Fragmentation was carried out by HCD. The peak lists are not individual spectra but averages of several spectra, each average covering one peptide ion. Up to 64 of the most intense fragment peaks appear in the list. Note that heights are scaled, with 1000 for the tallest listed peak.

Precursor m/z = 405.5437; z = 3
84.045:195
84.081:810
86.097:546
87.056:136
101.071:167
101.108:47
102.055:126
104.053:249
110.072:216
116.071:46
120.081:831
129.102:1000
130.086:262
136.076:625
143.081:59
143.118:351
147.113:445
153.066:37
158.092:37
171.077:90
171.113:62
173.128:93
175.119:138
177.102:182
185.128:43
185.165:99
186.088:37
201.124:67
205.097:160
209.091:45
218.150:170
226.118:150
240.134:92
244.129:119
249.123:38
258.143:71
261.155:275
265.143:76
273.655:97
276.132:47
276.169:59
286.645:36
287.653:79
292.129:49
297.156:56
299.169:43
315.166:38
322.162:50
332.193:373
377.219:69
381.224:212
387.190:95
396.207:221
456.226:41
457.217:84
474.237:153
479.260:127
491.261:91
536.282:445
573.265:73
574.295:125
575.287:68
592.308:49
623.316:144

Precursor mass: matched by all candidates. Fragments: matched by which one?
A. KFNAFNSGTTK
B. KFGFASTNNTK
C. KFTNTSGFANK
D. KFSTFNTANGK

The peptide is KFTNTSGFANK (C).

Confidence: confident, 99%
Interpreted peaks: 147.113 = y1, 261.155 = y2, 332.193 = y3, 479.260 = y4, 240.134 = y4^2, 536.282 = y5, 623.316 = y6, 276.169 = b2, 377.219 = b3, 491.261 = b4, 592.308 = b5, 129.102 = y1-H2O, 130.086 = y1-NH3, 244.129 = y2-NH3, 315.166 = y3-NH3, 474.237 = b4-NH3, 574.295 = b5-H2O, 575.287 = b5-NH3, 287.653 = b5-H2O^2, 101.108 = a1, 276.132 = internal GFA, 292.129 = internal SGF, 84.081 = Imm-K-NH3, 87.056 = Imm-N, 120.081 = Imm-F